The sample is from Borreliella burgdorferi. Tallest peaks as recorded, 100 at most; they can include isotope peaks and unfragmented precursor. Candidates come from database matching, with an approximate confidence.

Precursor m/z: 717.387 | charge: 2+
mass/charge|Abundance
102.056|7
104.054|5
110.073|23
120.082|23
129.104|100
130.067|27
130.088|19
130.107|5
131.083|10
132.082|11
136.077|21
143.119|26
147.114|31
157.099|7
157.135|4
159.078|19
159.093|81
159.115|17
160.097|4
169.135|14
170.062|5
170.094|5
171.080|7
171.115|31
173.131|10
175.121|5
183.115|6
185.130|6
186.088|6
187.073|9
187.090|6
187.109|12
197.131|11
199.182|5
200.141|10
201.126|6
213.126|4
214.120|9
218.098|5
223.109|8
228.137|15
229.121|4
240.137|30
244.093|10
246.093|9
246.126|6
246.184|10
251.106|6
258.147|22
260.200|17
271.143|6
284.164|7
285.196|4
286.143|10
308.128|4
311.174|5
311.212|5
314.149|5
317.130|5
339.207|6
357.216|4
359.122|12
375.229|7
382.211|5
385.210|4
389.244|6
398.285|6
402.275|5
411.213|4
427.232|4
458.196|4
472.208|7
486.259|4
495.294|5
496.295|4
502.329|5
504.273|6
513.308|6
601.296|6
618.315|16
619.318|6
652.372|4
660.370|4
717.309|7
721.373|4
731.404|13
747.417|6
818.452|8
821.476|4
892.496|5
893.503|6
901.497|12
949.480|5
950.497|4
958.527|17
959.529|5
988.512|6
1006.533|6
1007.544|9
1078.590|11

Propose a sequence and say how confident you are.
KEFANIIQDIN[+0.9840]K (98%)

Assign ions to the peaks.
ion	m/z
E immonium	102.056
F immonium	120.082
y1-H2O	129.104
y1-NH3	130.088
y1-H2O isotope	130.107
y1	147.114
b2-H2O	240.137
b2	258.147
y3-H2O	357.216
y3	375.229
y5-NH3	601.296
y5	618.315
y5 isotope	619.318
y6	731.404
y8	958.527
y8 isotope	959.529

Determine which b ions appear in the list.
b2.

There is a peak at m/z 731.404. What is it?
For m/z 731.404, the assignment is y6: the last 6 residues (IQDINK), charge 1+.